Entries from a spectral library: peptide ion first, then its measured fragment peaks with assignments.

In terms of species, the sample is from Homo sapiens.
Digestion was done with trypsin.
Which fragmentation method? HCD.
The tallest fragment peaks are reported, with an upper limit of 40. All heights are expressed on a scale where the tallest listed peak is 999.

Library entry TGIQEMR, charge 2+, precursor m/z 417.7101
129.102 916
131.081 342 "a2"
159.076 303 "b2"
173.128 417
175.119 704 "y1"
178.064 310
201.123 123
215.139 142
230.150 67
232.140 119
237.134 82
239.648 155
303.177 80
306.159 282 "y2"
306.695 76
345.224 226
390.758 120
392.106 84
435.201 288 "y3"
444.292 258
515.329 613
529.345 226
545.249 96 "y4-H2O"
546.233 195 "y4-NH3"
563.260 999 "y4"
603.310 71
612.382 154
638.364 61
652.414 46
675.360 252
676.336 227
704.356 71
716.337 40 "y6-NH3"
733.365 452 "y6"
774.303 58
780.508 229
848.499 23
Assignment confidence: high

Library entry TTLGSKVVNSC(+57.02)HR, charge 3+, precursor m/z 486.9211
129.102 787
130.086 426
133.061 493
147.113 244
175.108 307 "a2"
175.119 490 "y1"
203.103 200 "b2"
216.098 82
226.082 111
227.066 162
244.093 333
288.203 120
333.178 46
338.182 58
341.109 48
345.212 81
350.193 100
358.136 73
416.261 197
466.242 93
543.778 88 "y9++"
545.304 303
556.297 216
559.240 133 "y4"
572.287 342 "y10++"
604.822 272
616.342 371
628.342 179
628.830 367 "y11++"
653.349 280
673.282 253 "y5"
713.358 194
730.384 999
757.429 106
772.351 431 "y6"
841.417 40
868.433 63
869.412 72
871.421 273 "y7"
1111.582 37
Assignment confidence: high

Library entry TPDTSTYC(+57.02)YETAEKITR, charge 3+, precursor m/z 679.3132
120.081 310
129.102 999
136.076 698 "Y immonium"
147.113 384
171.113 314 "a2"
175.119 410 "y1"
203.118 301
213.087 255
226.118 278
251.121 327
258.108 156
304.161 181
314.134 185 "b3"
436.230 461
517.345 173 "y4"
531.263 218
576.310 161
646.339 303
661.302 336
662.288 378
717.425 221 "y6"
722.357 463
723.359 465
818.472 441 "y7"
821.426 206
822.427 342
840.436 385
866.425 193
919.918 204
925.489 401
947.515 292 "y8"
951.471 472
969.007 620
1052.548 155
1054.579 182
1078.528 137
1079.530 344
1110.578 298 "y9"
1266.643 142
1270.609 206 "y10"
Assignment confidence: high

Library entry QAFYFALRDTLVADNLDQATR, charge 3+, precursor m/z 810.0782
120.081 408 "F immonium"
136.075 471 "Y immonium"
154.097 195
155.081 277
172.108 364 "a2"
182.092 381 "b2-H2O"
200.103 327 "b2"
283.143 70
329.160 106 "b3-H2O"
330.144 98 "b3-NH3"
347.170 228 "b3"
347.202 76 "y3"
465.211 69
475.262 464 "y4"
493.206 106 "b4-NH3"
590.288 356 "y5"
598.298 112 "b10-H2O++"
654.839 70 "b11-H2O++"
655.341 78 "b11-H2O++ 13C"
703.372 143 "y6"
794.406 61 "y14++"
798.404 76
804.409 547 "parent-NH3+++"
817.413 382 "y7"
886.467 228 "y16++"
932.441 373 "y8"
951.491 74 "y17-NH3++"
960.001 378 "y17++"
960.502 491 "y17++ 13C"
1003.478 621 "y9"
1009.541 85
1041.533 410
1042.034 610
1102.548 251 "y10"
1115.067 627 "y19++"
1115.568 999 "y19++ 13C"
1151.086 229
1309.659 194 "b11-NH3"
1326.684 66 "b11"
1412.718 62
Assignment confidence: high

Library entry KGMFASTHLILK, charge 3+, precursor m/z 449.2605
110.071 680 "H immonium"
113.071 203
120.081 762 "F immonium"
129.102 999 "y1-H2O"
130.086 492 "y1-NH3"
147.113 525 "y1"
227.175 99 "int LI"
233.165 119
251.121 79
251.150 73 "int HL"
260.197 222 "y2"
266.149 58
312.215 122 "y5++"
336.137 112 "int GMF"
364.234 55 "int HLI"
373.281 92 "y3"
416.710 168
422.195 130 "b8-NH3++"
430.707 468 "b8++"
486.365 150 "y4"
487.250 233 "b9++"
510.267 66
515.308 104 "y9++"
535.271 65 "b5"
552.314 60
559.830 72
609.339 56 "y11++"
614.362 306
623.351 63
623.424 107 "y5"
638.314 124
657.334 67
705.335 56 "b7-H2O"
723.348 131 "b7"
724.472 70 "y6"
800.461 78
811.503 177 "y7"
860.407 174 "b8"
882.541 184 "y8"
1029.610 121 "y9"
Assignment confidence: high